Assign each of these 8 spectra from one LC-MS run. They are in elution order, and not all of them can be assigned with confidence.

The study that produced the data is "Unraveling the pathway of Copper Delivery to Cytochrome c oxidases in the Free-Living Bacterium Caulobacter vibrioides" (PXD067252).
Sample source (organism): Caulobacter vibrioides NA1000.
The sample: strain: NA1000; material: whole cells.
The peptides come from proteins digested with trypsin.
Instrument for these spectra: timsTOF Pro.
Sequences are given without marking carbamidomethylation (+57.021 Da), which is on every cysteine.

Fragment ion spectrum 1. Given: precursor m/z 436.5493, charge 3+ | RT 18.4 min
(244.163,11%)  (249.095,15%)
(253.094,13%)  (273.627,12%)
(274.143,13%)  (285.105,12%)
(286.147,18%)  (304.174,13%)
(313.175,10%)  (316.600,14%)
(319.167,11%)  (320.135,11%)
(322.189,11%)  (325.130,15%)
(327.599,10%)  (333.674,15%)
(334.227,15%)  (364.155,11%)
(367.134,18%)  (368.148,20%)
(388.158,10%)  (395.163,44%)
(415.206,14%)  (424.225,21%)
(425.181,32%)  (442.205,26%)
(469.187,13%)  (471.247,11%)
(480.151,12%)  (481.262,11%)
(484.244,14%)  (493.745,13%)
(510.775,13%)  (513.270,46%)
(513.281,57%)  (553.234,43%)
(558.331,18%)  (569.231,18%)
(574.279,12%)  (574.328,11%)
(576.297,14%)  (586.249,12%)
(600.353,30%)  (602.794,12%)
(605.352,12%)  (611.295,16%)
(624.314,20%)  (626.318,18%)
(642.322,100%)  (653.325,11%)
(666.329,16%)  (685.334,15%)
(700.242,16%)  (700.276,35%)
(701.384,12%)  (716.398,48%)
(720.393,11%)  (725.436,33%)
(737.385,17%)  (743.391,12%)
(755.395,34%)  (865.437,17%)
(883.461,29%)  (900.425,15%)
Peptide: SAEHQIEE[-18.0106]VGAR (35%)
Peak identities:
(244.163,11%)(?)  (249.095,15%)(?)
(253.094,13%)(?)  (273.627,12%)(?)
(274.143,13%)(?)  (285.105,12%)(?)
(286.147,18%)(y3-NH3)  (304.174,13%)(?)
(313.175,10%)(?)  (316.600,14%)(?)
(319.167,11%)(?)  (320.135,11%)(?)
(322.189,11%)(?)  (325.130,15%)(?)
(327.599,10%)(?)  (333.674,15%)(?)
(334.227,15%)(?)  (364.155,11%)(?)
(367.134,18%)(?)  (368.148,20%)(?)
(388.158,10%)(?)  (395.163,44%)(?)
(415.206,14%)(?)  (424.225,21%)(?)
(425.181,32%)(b4)  (442.205,26%)(?)
(469.187,13%)(?)  (471.247,11%)(?)
(480.151,12%)(?)  (481.262,11%)(?)
(484.244,14%)(?)  (493.745,13%)(?)
(510.775,13%)(?)  (513.270,46%)(?)
(513.281,57%)(y5)  (553.234,43%)(b5)
(558.331,18%)(?)  (569.231,18%)(?)
(574.279,12%)(?)  (574.328,11%)(?)
(576.297,14%)(?)  (586.249,12%)(?)
(600.353,30%)(?)  (602.794,12%)(?)
(605.352,12%)(?)  (611.295,16%)(?)
(624.314,20%)(y6-H2O)  (626.318,18%)(?)
(642.322,100%)(y6)  (653.325,11%)(?)
(666.329,16%)(b6)  (685.334,15%)(?)
(700.242,16%)(?)  (700.276,35%)(?)
(701.384,12%)(?)  (716.398,48%)(?)
(720.393,11%)(?)  (725.436,33%)(?)
(737.385,17%)(y7-H2O)  (743.391,12%)(?)
(755.395,34%)(y7)  (865.437,17%)(y8-H2O)
(883.461,29%)(y8)  (900.425,15%)(?)

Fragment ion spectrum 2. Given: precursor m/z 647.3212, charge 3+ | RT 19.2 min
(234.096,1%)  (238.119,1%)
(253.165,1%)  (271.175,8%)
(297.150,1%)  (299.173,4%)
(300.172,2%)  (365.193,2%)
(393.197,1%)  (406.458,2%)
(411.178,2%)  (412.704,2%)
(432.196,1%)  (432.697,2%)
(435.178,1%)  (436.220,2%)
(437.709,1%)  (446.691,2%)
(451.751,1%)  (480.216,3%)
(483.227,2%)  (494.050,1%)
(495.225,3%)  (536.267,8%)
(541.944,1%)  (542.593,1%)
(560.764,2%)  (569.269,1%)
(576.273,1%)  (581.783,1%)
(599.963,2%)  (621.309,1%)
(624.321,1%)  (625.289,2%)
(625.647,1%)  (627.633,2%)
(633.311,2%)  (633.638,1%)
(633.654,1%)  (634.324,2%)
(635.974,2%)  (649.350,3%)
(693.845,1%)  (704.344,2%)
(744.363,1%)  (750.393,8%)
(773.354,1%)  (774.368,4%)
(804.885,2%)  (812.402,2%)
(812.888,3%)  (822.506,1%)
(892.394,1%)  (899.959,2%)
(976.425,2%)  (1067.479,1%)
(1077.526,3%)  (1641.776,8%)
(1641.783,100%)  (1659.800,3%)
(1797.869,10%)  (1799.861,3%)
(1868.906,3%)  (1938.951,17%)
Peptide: AAGVPGTHSGSGAS[-18.0106]ATITSSGGK (10%); AAGVPGTHSGS[-18.0106]GASATITSSGGK (10%); AAGVPGTHS[-18.0106]GSGASATITSSGGK (5%)
Same sequence; the site is what is uncertain.
Peak identities (first sequence):
(234.096,1%)(?)  (238.119,1%)(?)
(253.165,1%)(?)  (271.175,8%)(a4)
(297.150,1%)(?)  (299.173,4%)(b4)
(300.172,2%)(?)  (365.193,2%)(?)
(393.197,1%)(?)  (406.458,2%)(?)
(411.178,2%)(?)  (412.704,2%)(?)
(432.196,1%)(?)  (432.697,2%)(?)
(435.178,1%)(?)  (436.220,2%)(?)
(437.709,1%)(?)  (446.691,2%)(?)
(451.751,1%)(?)  (480.216,3%)(int PGTHS)
(483.227,2%)(?)  (494.050,1%)(?)
(495.225,3%)(?)  (536.267,8%)(y6)
(541.944,1%)(?)  (542.593,1%)(?)
(560.764,2%)(?)  (569.269,1%)(?)
(576.273,1%)(?)  (581.783,1%)(y14 2+)
(599.963,2%)(y21 3+)  (621.309,1%)(?)
(624.321,1%)(?)  (625.289,2%)(?)
(625.647,1%)(?)  (627.633,2%)(?)
(633.311,2%)(?)  (633.638,1%)(?)
(633.654,1%)(?)  (634.324,2%)(?)
(635.974,2%)(?)  (649.350,3%)(y7)
(693.845,1%)(y16 2+)  (704.344,2%)(?)
(744.363,1%)(y17 2+)  (750.393,8%)(y8)
(773.354,1%)(?)  (774.368,4%)(?)
(804.885,2%)(?)  (812.402,2%)(y19-H2O 2+)
(812.888,3%)(y19-NH3 2+)  (822.506,1%)(?)
(892.394,1%)(?)  (899.959,2%)(?)
(976.425,2%)(?)  (1067.479,1%)(?)
(1077.526,3%)(?)  (1641.776,8%)(?)
(1641.783,100%)(y19)  (1659.800,3%)(?)
(1797.869,10%)(y21)  (1799.861,3%)(?)
(1868.906,3%)(y22)  (1938.951,17%)(?)

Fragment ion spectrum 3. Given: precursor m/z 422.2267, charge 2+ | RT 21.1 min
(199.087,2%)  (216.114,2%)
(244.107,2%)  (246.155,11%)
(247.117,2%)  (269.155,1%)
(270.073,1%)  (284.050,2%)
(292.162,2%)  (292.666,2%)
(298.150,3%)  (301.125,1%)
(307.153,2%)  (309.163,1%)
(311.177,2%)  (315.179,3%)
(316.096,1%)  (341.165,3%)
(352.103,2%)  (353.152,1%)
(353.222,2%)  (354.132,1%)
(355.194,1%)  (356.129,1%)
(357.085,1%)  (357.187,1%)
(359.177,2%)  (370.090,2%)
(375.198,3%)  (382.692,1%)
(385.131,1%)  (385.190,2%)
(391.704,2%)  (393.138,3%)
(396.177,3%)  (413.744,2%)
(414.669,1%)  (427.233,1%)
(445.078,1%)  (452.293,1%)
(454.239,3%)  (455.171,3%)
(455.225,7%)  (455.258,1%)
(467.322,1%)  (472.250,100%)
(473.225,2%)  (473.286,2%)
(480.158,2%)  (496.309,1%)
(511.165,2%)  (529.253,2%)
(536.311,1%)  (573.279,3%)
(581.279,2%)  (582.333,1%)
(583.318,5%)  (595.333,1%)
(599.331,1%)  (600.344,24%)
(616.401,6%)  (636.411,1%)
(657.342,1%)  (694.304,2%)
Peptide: GWKPEAR (95%)
Bonds covered: 4 of 6
Cleavage: one end was not made by the enzyme
Stretches of unproven order: G1-W2, A6-R7
Peak identities:
(199.087,2%)(?)  (216.114,2%)(a2)
(244.107,2%)(b2)  (246.155,11%)(y2)
(247.117,2%)(?)  (269.155,1%)(?)
(270.073,1%)(?)  (284.050,2%)(?)
(292.162,2%)(y5-NH3 2+)  (292.666,2%)(?)
(298.150,3%)(?)  (301.125,1%)(?)
(307.153,2%)(?)  (309.163,1%)(?)
(311.177,2%)(?)  (315.179,3%)(int WK)
(316.096,1%)(?)  (341.165,3%)(?)
(352.103,2%)(?)  (353.152,1%)(?)
(353.222,2%)(?)  (354.132,1%)(?)
(355.194,1%)(int KPE)  (356.129,1%)(?)
(357.085,1%)(?)  (357.187,1%)(y3-H2O)
(359.177,2%)(?)  (370.090,2%)(?)
(375.198,3%)(y3)  (382.692,1%)(?)
(385.131,1%)(?)  (385.190,2%)(?)
(391.704,2%)(?)  (393.138,3%)(?)
(396.177,3%)(?)  (413.744,2%)(?)
(414.669,1%)(?)  (427.233,1%)(?)
(445.078,1%)(?)  (452.293,1%)(?)
(454.239,3%)(y4-H2O)  (455.171,3%)(?)
(455.225,7%)(y4-NH3)  (455.258,1%)(?)
(467.322,1%)(?)  (472.250,100%)(y4)
(473.225,2%)(?)  (473.286,2%)(?)
(480.158,2%)(?)  (496.309,1%)(?)
(511.165,2%)(?)  (529.253,2%)(?)
(536.311,1%)(?)  (573.279,3%)(?)
(581.279,2%)(?)  (582.333,1%)(y5-H2O)
(583.318,5%)(y5-NH3)  (595.333,1%)(?)
(599.331,1%)(?)  (600.344,24%)(y5)
(616.401,6%)(?)  (636.411,1%)(?)
(657.342,1%)(?)  (694.304,2%)(?)

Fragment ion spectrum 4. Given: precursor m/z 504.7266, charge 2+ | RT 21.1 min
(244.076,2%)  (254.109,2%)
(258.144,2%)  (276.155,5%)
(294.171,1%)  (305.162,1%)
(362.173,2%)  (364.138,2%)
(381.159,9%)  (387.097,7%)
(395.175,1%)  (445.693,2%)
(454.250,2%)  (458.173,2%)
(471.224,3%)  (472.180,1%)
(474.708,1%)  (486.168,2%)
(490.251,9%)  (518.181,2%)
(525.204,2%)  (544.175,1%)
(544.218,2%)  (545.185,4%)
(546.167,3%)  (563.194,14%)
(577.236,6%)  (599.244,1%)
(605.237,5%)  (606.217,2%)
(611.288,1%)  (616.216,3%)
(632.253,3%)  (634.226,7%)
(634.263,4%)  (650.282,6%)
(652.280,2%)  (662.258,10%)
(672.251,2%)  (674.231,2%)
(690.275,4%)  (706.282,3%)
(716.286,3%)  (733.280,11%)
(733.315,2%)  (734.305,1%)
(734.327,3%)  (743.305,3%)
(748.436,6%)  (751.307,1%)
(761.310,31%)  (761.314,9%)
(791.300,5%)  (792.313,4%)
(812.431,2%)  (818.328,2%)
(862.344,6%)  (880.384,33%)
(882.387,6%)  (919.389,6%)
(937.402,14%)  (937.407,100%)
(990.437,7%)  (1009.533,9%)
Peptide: AGFT[-18.0106]CDVEK (90%)
Bonds covered: 8 of 8
Stretches of unproven order: none
Peak identities:
(244.076,2%)(int T[-18.0106]C)  (254.109,2%)(?)
(258.144,2%)(y2-H2O)  (276.155,5%)(y2)
(294.171,1%)(?)  (305.162,1%)(?)
(362.173,2%)(?)  (364.138,2%)(?)
(381.159,9%)(?)  (387.097,7%)(?)
(395.175,1%)(?)  (445.693,2%)(?)
(454.250,2%)(?)  (458.173,2%)(int T[-18.0106]CDV)
(471.224,3%)(?)  (472.180,1%)(?)
(474.708,1%)(?)  (486.168,2%)(?)
(490.251,9%)(y4)  (518.181,2%)(?)
(525.204,2%)(?)  (544.175,1%)(?)
(544.218,2%)(?)  (545.185,4%)(?)
(546.167,3%)(?)  (563.194,14%)(?)
(577.236,6%)(?)  (599.244,1%)(?)
(605.237,5%)(?)  (606.217,2%)(?)
(611.288,1%)(?)  (616.216,3%)(b6-H2O)
(632.253,3%)(?)  (634.226,7%)(b6)
(634.263,4%)(?)  (650.282,6%)(y5)
(652.280,2%)(?)  (662.258,10%)(?)
(672.251,2%)(?)  (674.231,2%)(?)
(690.275,4%)(?)  (706.282,3%)(?)
(716.286,3%)(y6-NH3)  (733.280,11%)(?)
(733.315,2%)(y6)  (734.305,1%)(?)
(734.327,3%)(?)  (743.305,3%)(?)
(748.436,6%)(?)  (751.307,1%)(?)
(761.310,31%)(?)  (761.314,9%)(?)
(791.300,5%)(?)  (792.313,4%)(?)
(812.431,2%)(?)  (818.328,2%)(?)
(862.344,6%)(b8)  (880.384,33%)(y7)
(882.387,6%)(?)  (919.389,6%)(y8-H2O)
(937.402,14%)(?)  (937.407,100%)(y8)
(990.437,7%)(?)  (1009.533,9%)(?)

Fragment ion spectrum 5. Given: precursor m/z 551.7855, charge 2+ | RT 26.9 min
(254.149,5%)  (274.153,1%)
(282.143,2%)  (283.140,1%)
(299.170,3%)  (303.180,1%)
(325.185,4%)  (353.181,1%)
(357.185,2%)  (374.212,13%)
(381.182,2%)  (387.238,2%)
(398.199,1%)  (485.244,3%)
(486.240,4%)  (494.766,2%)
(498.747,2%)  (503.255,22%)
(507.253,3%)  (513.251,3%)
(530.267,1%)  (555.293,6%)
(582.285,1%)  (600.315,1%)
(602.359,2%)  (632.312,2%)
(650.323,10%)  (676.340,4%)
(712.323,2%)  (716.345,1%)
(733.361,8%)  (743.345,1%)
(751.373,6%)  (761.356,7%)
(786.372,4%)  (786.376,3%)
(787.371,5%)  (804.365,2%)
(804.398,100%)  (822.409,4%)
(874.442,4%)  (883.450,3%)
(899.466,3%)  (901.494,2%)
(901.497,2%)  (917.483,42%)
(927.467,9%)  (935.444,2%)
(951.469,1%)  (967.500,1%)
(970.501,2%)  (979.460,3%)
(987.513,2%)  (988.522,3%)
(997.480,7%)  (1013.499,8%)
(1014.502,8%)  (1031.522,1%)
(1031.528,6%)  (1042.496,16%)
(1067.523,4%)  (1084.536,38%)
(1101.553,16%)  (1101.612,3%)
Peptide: ANLAT[-18.0106]FEAQR (85%)
Bonds covered: 8 of 9
Stretches of unproven order: Q9-R10
Peak identities:
(254.149,5%)(?)  (274.153,1%)(?)
(282.143,2%)(b3-NH3)  (283.140,1%)(?)
(299.170,3%)(b3)  (303.180,1%)(y2)
(325.185,4%)(?)  (353.181,1%)(b4-NH3)
(357.185,2%)(y3-NH3)  (374.212,13%)(y3)
(381.182,2%)(?)  (387.238,2%)(?)
(398.199,1%)(?)  (485.244,3%)(y4-H2O)
(486.240,4%)(?)  (494.766,2%)(?)
(498.747,2%)(?)  (503.255,22%)(y4)
(507.253,3%)(y9-H2O 2+)  (513.251,3%)(?)
(530.267,1%)(?)  (555.293,6%)(?)
(582.285,1%)(?)  (600.315,1%)(b6)
(602.359,2%)(?)  (632.312,2%)(y5-H2O)
(650.323,10%)(y5)  (676.340,4%)(?)
(712.323,2%)(b7-NH3)  (716.345,1%)(?)
(733.361,8%)(y6)  (743.345,1%)(?)
(751.373,6%)(?)  (761.356,7%)(?)
(786.372,4%)(?)  (786.376,3%)(?)
(787.371,5%)(y7-NH3)  (804.365,2%)(?)
(804.398,100%)(y7)  (822.409,4%)(?)
(874.442,4%)(?)  (883.450,3%)(?)
(899.466,3%)(y8-H2O)  (901.494,2%)(?)
(901.497,2%)(?)  (917.483,42%)(y8)
(927.467,9%)(?)  (935.444,2%)(?)
(951.469,1%)(?)  (967.500,1%)(?)
(970.501,2%)(?)  (979.460,3%)(?)
(987.513,2%)(?)  (988.522,3%)(?)
(997.480,7%)(?)  (1013.499,8%)(?)
(1014.502,8%)(y9-NH3)  (1031.522,1%)(?)
(1031.528,6%)(y9)  (1042.496,16%)(?)
(1067.523,4%)(?)  (1084.536,38%)(?)
(1101.553,16%)(?)  (1101.612,3%)(?)

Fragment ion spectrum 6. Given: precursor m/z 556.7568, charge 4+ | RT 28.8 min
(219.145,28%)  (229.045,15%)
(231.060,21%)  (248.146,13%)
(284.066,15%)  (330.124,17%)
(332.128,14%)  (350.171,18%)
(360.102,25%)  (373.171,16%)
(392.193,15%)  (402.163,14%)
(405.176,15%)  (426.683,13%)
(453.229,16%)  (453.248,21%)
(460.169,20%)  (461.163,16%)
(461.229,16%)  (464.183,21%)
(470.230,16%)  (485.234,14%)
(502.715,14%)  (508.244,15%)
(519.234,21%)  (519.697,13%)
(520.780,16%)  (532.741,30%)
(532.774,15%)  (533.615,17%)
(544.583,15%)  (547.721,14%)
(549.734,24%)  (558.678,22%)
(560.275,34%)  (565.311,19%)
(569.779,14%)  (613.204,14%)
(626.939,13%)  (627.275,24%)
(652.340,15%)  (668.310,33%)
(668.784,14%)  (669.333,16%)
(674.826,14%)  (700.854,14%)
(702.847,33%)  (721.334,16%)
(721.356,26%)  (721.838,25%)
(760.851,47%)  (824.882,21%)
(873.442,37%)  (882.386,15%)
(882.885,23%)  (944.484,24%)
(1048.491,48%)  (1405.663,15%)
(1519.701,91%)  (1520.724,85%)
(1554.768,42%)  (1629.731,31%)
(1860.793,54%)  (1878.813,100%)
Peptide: FVVDDEN[+0.9840]GDLAHKDESFASK (25%)
Peak identities:
(219.145,28%)(?)  (229.045,15%)(?)
(231.060,21%)(?)  (248.146,13%)(?)
(284.066,15%)(?)  (330.124,17%)(?)
(332.128,14%)(?)  (350.171,18%)(y9 3+)
(360.102,25%)(int DDE)  (373.171,16%)(int KDE)
(392.193,15%)(?)  (402.163,14%)(?)
(405.176,15%)(?)  (426.683,13%)(?)
(453.229,16%)(?)  (453.248,21%)(?)
(460.169,20%)(?)  (461.163,16%)(?)
(461.229,16%)(?)  (464.183,21%)(?)
(470.230,16%)(?)  (485.234,14%)(?)
(502.715,14%)(?)  (508.244,15%)(?)
(519.234,21%)(?)  (519.697,13%)(?)
(520.780,16%)(?)  (532.741,30%)(?)
(532.774,15%)(?)  (533.615,17%)(?)
(544.583,15%)(?)  (547.721,14%)(?)
(549.734,24%)(?)  (558.678,22%)(?)
(560.275,34%)(y10 2+)  (565.311,19%)(?)
(569.779,14%)(?)  (613.204,14%)(?)
(626.939,13%)(y17 3+)  (627.275,24%)(y17 3+ iso1)
(652.340,15%)(?)  (668.310,33%)(?)
(668.784,14%)(?)  (669.333,16%)(?)
(674.826,14%)(?)  (700.854,14%)(?)
(702.847,33%)(y13 2+)  (721.334,16%)(b13 2+)
(721.356,26%)(?)  (721.838,25%)(b13 2+ iso1)
(760.851,47%)(?)  (824.882,21%)(y15 2+)
(873.442,37%)(?)  (882.386,15%)(y16 2+)
(882.885,23%)(y16 2+ iso1)  (944.484,24%)(?)
(1048.491,48%)(y9)  (1405.663,15%)(?)
(1519.701,91%)(y14)  (1520.724,85%)(?)
(1554.768,42%)(?)  (1629.731,31%)(?)
(1860.793,54%)(y17-H2O)  (1878.813,100%)(y17)

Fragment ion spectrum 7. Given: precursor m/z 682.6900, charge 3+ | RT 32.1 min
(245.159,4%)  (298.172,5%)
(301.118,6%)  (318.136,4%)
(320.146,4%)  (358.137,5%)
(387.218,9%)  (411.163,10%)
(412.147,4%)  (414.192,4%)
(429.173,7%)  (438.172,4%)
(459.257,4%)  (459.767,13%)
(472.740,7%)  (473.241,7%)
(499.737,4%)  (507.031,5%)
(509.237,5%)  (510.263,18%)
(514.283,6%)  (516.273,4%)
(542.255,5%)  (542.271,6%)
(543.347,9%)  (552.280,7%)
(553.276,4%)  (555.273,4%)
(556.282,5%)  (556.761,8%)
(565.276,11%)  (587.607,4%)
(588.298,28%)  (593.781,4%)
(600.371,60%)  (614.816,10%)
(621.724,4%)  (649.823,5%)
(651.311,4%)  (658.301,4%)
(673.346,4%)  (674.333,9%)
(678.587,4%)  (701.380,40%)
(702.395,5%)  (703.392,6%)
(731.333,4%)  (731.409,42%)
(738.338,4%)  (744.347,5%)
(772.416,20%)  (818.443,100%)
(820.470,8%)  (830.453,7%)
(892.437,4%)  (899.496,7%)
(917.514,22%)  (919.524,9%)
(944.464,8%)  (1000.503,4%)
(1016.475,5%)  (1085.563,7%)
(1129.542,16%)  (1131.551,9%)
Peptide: KN[+0.9840]GSTVIAGDGQVSMGPTVVK (85%)
Bonds covered: 9 of 20
Stretches of unproven order: K1-V6, G9-D10, G11-Q12, P17-K21
Peak identities:
(245.159,4%)(?)  (298.172,5%)(?)
(301.118,6%)(?)  (318.136,4%)(?)
(320.146,4%)(?)  (358.137,5%)(int GDGQ)
(387.218,9%)(?)  (411.163,10%)(?)
(412.147,4%)(?)  (414.192,4%)(?)
(429.173,7%)(?)  (438.172,4%)(?)
(459.257,4%)(y9 2+)  (459.767,13%)(?)
(472.740,7%)(b10 2+)  (473.241,7%)(b10 2+ iso1)
(499.737,4%)(?)  (507.031,5%)(?)
(509.237,5%)(?)  (510.263,18%)(?)
(514.283,6%)(y10-H2O 2+)  (516.273,4%)(?)
(542.255,5%)(?)  (542.271,6%)(?)
(543.347,9%)(y5)  (552.280,7%)(?)
(553.276,4%)(?)  (555.273,4%)(?)
(556.282,5%)(?)  (556.761,8%)(b12-NH3 2+)
(565.276,11%)(b12 2+)  (587.607,4%)(?)
(588.298,28%)(b6)  (593.781,4%)(?)
(600.371,60%)(y6)  (614.816,10%)(b13 2+)
(621.724,4%)(?)  (649.823,5%)(?)
(651.311,4%)(?)  (658.301,4%)(?)
(673.346,4%)(y14 2+)  (674.333,9%)(?)
(678.587,4%)(?)  (701.380,40%)(b7)
(702.395,5%)(?)  (703.392,6%)(?)
(731.333,4%)(?)  (731.409,42%)(y7)
(738.338,4%)(?)  (744.347,5%)(?)
(772.416,20%)(b8)  (818.443,100%)(y8)
(820.470,8%)(?)  (830.453,7%)(?)
(892.437,4%)(b19-NH3 2+)  (899.496,7%)(y9-H2O)
(917.514,22%)(y9)  (919.524,9%)(?)
(944.464,8%)(b10)  (1000.503,4%)(?)
(1016.475,5%)(?)  (1085.563,7%)(y11-NH3)
(1129.542,16%)(b12)  (1131.551,9%)(?)

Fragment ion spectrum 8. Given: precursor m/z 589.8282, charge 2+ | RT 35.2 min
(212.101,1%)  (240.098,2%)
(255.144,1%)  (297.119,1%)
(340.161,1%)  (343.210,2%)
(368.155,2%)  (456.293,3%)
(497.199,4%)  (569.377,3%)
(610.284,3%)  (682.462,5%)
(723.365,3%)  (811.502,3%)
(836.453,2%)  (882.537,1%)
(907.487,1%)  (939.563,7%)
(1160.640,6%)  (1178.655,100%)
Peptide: QE[-18.0106]GAELLLAPR (90%)
Bonds covered: 8 of 10
Stretches of unproven order: Q1-E2, P10-R11
Peak identities:
(212.101,1%)(a2)  (240.098,2%)(b2)
(255.144,1%)(y2-NH3)  (297.119,1%)(b3)
(340.161,1%)(a4)  (343.210,2%)(y3)
(368.155,2%)(b4)  (456.293,3%)(y4)
(497.199,4%)(b5)  (569.377,3%)(y5)
(610.284,3%)(b6)  (682.462,5%)(y6)
(723.365,3%)(b7)  (811.502,3%)(y7)
(836.453,2%)(b8)  (882.537,1%)(y8)
(907.487,1%)(b9)  (939.563,7%)(y9)
(1160.640,6%)(?)  (1178.655,100%)(prec)